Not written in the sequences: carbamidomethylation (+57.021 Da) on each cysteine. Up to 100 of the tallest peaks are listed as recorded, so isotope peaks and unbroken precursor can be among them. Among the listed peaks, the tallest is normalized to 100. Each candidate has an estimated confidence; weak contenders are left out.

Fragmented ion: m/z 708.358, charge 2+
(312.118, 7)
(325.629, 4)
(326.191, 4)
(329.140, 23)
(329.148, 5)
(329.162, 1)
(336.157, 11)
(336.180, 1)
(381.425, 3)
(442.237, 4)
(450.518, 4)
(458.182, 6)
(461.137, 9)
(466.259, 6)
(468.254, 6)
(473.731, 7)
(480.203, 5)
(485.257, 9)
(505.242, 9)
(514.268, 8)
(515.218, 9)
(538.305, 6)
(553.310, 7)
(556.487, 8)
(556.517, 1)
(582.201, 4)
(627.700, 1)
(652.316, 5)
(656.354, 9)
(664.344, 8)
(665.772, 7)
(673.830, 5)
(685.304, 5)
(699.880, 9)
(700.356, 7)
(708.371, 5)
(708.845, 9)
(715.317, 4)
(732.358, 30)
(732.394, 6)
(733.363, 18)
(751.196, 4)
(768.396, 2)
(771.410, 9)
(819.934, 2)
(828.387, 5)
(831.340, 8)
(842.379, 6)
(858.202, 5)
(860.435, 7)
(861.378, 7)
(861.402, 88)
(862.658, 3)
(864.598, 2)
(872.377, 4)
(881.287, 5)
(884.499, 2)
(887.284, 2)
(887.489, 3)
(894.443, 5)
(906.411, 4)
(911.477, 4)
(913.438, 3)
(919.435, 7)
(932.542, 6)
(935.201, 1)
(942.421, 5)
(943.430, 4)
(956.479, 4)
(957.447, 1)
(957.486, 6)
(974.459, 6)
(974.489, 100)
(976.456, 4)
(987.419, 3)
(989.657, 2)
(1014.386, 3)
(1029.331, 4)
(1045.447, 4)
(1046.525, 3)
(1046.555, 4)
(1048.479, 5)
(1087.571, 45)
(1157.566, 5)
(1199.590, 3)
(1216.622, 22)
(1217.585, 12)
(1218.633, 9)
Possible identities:
1) AQELIENINESR (near certain, 99%)
Modifications: none
Calculated monoisotopic mass: 1414.7052 Da
Matched intensity: 48%
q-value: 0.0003
Source protein: Synaptonemal complex central element protein 2 (Syce2, Q505B8)
Protein positions: 66-77
Taxon: Mus musculus
Peak labels: 505.242 y4, 732.358 y6, 861.402 y7, 974.489 y8, 1087.571 y9, 1216.622 y10, 329.148 b3, 442.237 b4, 911.477 b8, 956.479 y8-H2O, 957.447 y8-NH3, 1199.590 y10-NH3, 312.118 b3-NH3, 894.443 b8-NH3, 485.257 ELIE internal, 733.363 y6 13C

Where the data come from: The sample was taken from Mus musculus. Proteins were cut into peptides with trypsin. Spectrometer: timsTOF Pro.